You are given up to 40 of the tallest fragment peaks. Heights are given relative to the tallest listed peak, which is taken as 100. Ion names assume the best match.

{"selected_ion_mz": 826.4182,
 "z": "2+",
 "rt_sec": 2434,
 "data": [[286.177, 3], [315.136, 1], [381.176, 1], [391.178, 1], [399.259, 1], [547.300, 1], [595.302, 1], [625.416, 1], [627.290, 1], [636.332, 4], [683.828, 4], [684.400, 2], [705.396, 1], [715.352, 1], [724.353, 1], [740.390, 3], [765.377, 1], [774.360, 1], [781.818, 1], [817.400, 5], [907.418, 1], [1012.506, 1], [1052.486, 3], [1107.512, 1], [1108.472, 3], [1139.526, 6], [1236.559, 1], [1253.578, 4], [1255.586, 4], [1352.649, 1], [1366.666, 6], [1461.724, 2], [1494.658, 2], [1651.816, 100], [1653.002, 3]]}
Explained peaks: 286.18 [b3], 399.26 [b4], 627.29 [y11^2+], 683.83 [y12^2+], 740.39 [y13^2+], 817.40 [precursor-H2O^2+], 1052.49 [y9], 1139.53 [y10], 1236.56 [y11-NH3], 1253.58 [y11], 1366.67 [y12], 1461.72 [y13-H2O]
Matches:
  TALINSTGEEVAM(diox)RK (0.35)
Precursor neutral mass: 1650.822 Da

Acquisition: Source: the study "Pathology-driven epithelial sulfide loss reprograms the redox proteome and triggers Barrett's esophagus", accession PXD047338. Biological source: Homo sapiens. The sample: material: esophageal biopsy. The enzyme used for digestion was trypsin. The mass spectrometer was timsTOF Pro 2.